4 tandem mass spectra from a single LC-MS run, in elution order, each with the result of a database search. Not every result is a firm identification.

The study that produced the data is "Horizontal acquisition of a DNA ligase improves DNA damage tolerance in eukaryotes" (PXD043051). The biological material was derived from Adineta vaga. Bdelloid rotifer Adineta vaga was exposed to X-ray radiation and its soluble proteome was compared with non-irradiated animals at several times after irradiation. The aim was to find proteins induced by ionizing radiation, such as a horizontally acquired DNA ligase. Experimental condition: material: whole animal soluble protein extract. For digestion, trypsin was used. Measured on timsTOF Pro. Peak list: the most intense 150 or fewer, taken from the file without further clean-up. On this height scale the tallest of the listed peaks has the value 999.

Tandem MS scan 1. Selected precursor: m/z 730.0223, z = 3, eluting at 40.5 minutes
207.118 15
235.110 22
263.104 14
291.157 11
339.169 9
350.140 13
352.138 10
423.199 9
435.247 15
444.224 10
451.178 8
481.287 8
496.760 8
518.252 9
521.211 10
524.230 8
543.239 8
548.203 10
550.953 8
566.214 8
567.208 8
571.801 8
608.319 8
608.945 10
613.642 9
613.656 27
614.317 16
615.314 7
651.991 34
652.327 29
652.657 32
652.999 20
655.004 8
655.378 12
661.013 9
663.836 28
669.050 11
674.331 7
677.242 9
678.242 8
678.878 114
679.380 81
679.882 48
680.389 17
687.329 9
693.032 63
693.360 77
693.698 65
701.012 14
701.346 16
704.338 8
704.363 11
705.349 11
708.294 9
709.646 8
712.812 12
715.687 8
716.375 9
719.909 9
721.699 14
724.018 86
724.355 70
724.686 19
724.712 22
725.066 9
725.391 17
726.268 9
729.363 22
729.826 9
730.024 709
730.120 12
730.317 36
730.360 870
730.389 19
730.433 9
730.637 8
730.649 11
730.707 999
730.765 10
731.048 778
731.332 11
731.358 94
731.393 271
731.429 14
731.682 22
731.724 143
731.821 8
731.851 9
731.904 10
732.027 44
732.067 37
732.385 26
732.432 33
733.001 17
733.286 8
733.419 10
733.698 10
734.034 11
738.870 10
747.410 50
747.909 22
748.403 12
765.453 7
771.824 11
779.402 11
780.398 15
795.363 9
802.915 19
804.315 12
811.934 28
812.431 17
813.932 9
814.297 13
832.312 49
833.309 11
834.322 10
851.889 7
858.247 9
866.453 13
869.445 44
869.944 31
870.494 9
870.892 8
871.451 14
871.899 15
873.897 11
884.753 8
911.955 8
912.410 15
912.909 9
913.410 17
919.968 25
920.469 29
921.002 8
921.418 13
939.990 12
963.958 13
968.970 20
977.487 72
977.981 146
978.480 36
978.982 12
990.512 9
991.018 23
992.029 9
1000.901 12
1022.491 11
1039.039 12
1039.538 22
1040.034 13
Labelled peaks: 235.110 = b(2); 350.140 = b(3); 451.178 = b(4); 543.239 = b(9)^2; 548.203 = b(5)-H2O; 566.214 = b(5); 651.991 = y(17)^3; 652.327 = y(17)^3 iso1; 652.657 = y(17)^3 iso2; 677.242 = b(6)-H2O; 678.878 = y(12)^2; 679.380 = y(12)^2 iso1; 679.882 = y(12)^2 iso2; 680.389 = y(12)^2 iso3; 701.012 = y(18)^3; 701.346 = y(18)^3 iso1; 724.018 = precursor-H2O^3; 724.355 = precursor-H2O^3 iso1; 724.686 = precursor-H2O^3 iso2; 730.024 = precursor^3; 730.360 = precursor^3 iso1; 747.410 = y(13)^2; 747.909 = y(13)^2 iso1; 802.915 = y(14)-H2O^2; 804.315 = a(7); 811.934 = y(14)^2; 812.431 = y(14)^2 iso1; 814.297 = b(7)-H2O; 832.312 = b(7); 833.309 = b(7) iso1; 869.445 = y(15)^2; 869.944 = y(15)^2 iso1; 870.892 = b(15)^2; 912.410 = b(16)-H2O^2; 912.909 = b(16)-H2O^2 iso1; 913.410 = b(16)-H2O^2 iso2; 919.968 = y(16)^2; 920.469 = y(16)^2 iso1; 921.418 = b(16)^2; 968.970 = b(17)-H2O^2; 977.487 = y(17)^2; 977.981 = b(17)^2; 978.480 = b(17)^2 iso1; 978.982 = b(17)^2 iso2
Rank 1: SFDTDEHPRPQSTIETLSK
Confidence: confident
Theoretical neutral mass: 2187.0444 Da; Share of listed intensity explained: 44%; Specificity: one end was not made by the enzyme; Residues whose order the peaks leave open: P8-R9, P10-E15, S18-K19

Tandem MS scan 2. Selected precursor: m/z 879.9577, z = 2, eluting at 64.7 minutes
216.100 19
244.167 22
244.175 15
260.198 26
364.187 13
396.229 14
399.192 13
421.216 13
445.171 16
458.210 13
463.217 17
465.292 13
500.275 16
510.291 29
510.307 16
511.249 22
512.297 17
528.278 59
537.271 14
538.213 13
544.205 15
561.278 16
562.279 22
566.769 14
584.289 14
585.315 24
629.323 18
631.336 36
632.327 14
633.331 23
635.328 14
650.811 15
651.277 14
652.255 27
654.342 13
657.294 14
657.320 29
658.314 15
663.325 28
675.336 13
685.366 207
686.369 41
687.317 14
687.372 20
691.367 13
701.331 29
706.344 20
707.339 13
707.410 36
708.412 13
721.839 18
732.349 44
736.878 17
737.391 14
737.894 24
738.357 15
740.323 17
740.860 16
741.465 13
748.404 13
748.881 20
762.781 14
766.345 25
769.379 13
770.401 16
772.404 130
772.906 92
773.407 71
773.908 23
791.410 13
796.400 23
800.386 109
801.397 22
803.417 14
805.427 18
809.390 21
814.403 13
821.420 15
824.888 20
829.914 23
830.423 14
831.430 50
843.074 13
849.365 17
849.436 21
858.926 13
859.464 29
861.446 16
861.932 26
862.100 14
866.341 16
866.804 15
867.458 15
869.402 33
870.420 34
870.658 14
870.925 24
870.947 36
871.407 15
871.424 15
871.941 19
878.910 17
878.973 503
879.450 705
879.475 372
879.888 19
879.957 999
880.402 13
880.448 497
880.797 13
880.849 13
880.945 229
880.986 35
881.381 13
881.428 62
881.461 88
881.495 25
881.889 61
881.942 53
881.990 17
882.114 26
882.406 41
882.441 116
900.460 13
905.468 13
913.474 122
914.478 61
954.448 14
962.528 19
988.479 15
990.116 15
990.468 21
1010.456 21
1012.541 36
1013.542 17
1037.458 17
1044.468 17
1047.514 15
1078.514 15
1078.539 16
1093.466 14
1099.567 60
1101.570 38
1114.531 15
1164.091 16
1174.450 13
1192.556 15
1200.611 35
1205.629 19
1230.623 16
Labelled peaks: 260.198 = y(2); 364.187 = int(YSL); 396.229 = b(4)-H2O; 510.291 = y(4); 511.249 = b(5)-NH3; 528.278 = b(5); 566.769 = b(10)-NH3^2; 629.323 = a(6); 657.320 = b(6); 706.344 = b(12)^2; 736.878 = y(12)^2; 740.860 = b(13)-H2O^2; 770.401 = b(7); 772.404 = y(13)^2; 772.906 = y(13)^2 iso1; 773.407 = y(13)^2 iso2; 773.908 = y(13)^2 iso3; 821.420 = y(14)-NH3^2; 829.914 = y(14)^2; 830.423 = y(14)^2 iso1; 859.464 = y(7); 870.947 = precursor-NH3^2; 879.450 = precursor^2; 879.957 = precursor^2 iso1; 882.406 = b(8)-NH3; 988.479 = y(8); 1101.570 = y(9); 1230.623 = y(10)
Rank 1: VDAKNELESYVYSLK picked at isotope +1
Confidence: confident
Theoretical neutral mass: 1756.8883 Da; Share of listed intensity explained: 36%; Residues whose order the peaks leave open: K4-N5, S9-V11, L14-K15

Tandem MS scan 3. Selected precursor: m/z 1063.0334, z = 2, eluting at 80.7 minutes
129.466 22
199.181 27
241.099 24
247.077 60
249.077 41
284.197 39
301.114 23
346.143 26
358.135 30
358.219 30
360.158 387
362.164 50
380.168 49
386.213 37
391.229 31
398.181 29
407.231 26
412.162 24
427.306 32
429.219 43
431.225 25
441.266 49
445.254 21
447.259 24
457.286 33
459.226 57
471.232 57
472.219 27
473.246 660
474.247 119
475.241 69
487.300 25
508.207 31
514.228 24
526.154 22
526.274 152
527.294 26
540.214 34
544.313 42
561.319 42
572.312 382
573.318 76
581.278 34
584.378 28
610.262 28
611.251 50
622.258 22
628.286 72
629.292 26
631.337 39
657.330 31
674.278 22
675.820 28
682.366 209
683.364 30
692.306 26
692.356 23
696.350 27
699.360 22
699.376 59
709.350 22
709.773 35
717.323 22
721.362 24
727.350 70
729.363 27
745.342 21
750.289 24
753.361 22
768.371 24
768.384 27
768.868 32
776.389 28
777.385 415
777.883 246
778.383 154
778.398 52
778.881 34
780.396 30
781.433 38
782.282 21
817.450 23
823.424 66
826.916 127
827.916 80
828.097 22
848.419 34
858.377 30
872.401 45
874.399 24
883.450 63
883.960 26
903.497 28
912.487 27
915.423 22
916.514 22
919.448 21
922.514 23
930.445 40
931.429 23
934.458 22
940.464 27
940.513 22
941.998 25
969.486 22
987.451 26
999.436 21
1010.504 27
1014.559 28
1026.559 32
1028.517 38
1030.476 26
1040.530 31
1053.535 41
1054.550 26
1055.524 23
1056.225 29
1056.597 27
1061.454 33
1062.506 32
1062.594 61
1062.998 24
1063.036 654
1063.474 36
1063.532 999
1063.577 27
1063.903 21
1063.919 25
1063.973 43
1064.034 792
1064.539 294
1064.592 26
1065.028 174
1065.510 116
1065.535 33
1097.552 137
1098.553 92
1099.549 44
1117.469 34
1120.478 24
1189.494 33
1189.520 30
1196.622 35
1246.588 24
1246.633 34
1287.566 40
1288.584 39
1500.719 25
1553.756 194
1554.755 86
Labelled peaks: 247.077 = b(2); 358.219 = int(MII); 360.158 = b(3); 380.168 = int(H(cam)QG); 457.286 = int(MIIV); 473.246 = b(4); 474.247 = b(4) iso1; 526.274 = y(4); 572.312 = b(5); 573.318 = b(5) iso1; 682.366 = y(6); 683.364 = y(6) iso1; 768.371 = y(14)-H2O^2; 768.868 = y(14)-NH3^2; 777.385 = y(14)^2; 777.883 = y(14)^2 iso1; 778.383 = y(14)^2 iso2; 778.881 = y(14)^2 iso3; 780.396 = b(7)-H2O; 781.433 = y(7); 826.916 = y(15)^2; 883.450 = y(16)^2; 1010.504 = b(9)-H2O; 1028.517 = b(9); 1040.530 = y(9); 1063.036 = precursor^2; 1063.532 = precursor^2 iso1; 1097.552 = y(10); 1098.553 = y(10) iso1; 1099.549 = y(10) iso2; 1196.622 = y(11); 1500.719 = b(14); 1553.756 = y(14); 1554.755 = y(14) iso1
Rank 1: DMIIVPEMVGC(cam)VVGVH(cam)QGK
Confidence: leaning
Next best: DMIIVPEMVGC(cam)VVGVHQGK(cam) (doubtful)
Same sequence; the site is what is uncertain.

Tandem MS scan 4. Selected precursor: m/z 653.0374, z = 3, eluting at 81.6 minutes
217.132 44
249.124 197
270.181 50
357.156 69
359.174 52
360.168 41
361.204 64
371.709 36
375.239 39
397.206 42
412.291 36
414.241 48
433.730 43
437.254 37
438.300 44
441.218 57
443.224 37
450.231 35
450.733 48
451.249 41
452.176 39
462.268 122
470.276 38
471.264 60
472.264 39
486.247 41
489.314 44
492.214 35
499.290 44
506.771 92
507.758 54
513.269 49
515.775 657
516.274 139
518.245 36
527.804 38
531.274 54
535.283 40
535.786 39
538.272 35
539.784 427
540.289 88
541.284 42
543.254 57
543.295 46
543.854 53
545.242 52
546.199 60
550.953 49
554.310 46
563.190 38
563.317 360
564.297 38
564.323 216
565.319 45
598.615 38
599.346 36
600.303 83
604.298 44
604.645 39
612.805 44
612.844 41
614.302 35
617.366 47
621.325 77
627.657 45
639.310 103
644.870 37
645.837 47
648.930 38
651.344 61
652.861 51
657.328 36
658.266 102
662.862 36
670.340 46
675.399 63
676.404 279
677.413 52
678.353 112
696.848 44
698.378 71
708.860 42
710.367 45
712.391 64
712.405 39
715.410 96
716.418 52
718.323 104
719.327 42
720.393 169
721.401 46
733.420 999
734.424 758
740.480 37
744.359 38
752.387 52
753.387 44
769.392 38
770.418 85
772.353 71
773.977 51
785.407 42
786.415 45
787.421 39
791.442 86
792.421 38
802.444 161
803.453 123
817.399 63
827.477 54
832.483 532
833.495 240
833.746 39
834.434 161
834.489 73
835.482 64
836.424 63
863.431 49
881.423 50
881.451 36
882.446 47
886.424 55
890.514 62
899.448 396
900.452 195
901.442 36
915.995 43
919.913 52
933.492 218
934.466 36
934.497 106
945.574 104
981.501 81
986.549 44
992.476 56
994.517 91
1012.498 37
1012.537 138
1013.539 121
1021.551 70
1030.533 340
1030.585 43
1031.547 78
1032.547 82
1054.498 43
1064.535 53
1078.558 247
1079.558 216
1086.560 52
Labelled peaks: 270.181 = int(IVG); 375.239 = y(3); 441.218 = b(8)-H2O^2; 450.231 = b(8)^2; 462.268 = y(4); 506.771 = b(9)^2; 554.310 = b(10)-H2O^2; 563.317 = y(5); 564.323 = y(5) iso1; 612.844 = b(11)^2; 639.310 = b(6)-H2O; 657.328 = b(6); 676.404 = y(6); 677.413 = y(6) iso1; 715.410 = y(7)-H2O; 716.418 = y(7)-H2O iso1; 733.420 = y(7); 734.424 = y(7) iso1; 752.387 = b(7)-H2O; 753.387 = b(7)-H2O iso1; 770.418 = b(7); 832.483 = y(8); 881.423 = b(8)-H2O; 899.448 = b(8); 900.452 = b(8) iso1; 945.574 = y(9); 994.517 = b(9)-H2O; 1012.537 = b(9); 1013.539 = b(9) iso1
Rank 1: ES(fo)LGKNIELIVGLTSLSR
Confidence: tentative
Next best: ESLGK(fo)NIELIVGLTSLSR (doubtful); (fo)-ESLGKNIELIVGLTSLSR (doubtful)
Same sequence; the site is what is uncertain.